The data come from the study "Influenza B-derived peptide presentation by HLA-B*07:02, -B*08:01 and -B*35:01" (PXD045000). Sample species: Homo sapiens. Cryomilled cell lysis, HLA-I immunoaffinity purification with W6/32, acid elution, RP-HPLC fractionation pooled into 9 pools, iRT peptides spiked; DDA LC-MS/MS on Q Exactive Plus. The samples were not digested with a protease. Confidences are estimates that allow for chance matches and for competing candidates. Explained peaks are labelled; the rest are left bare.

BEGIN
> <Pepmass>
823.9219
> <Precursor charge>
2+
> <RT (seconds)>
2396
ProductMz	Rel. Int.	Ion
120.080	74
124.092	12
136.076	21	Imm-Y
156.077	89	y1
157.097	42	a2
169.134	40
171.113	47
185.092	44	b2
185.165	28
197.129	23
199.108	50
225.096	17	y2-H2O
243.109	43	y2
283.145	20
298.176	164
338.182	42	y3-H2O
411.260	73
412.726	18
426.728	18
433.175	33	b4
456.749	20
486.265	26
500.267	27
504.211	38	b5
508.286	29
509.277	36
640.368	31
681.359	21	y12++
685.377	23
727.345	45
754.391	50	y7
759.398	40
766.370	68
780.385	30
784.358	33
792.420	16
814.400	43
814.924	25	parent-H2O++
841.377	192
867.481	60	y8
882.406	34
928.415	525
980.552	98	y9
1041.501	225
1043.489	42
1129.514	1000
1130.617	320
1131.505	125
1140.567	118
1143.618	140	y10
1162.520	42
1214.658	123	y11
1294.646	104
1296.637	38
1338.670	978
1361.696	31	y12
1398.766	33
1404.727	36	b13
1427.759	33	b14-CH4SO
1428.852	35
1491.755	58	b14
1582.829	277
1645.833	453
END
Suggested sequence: SPTM(ox)AYLLNRAGLSH
ID confidence: 0.99
Lower-ranked matches: none found
PTMs: oxidation on M4
Elemental formula: C71H115N21O22S
Calculated mass: 1645.8246 Da
Precursor error: +2.8 ppm
Intensity explained: 16%
Backbone bonds with an ion: 9 of 14
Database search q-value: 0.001
Protein match: Alpha-mannosidase 2 (MAN2A1, Q16706)
Location: 294-308
Protein's organism: Homo sapiens
Neutral mass: 1645.829 Da
Order taken from the database: S1-P2, N9-L13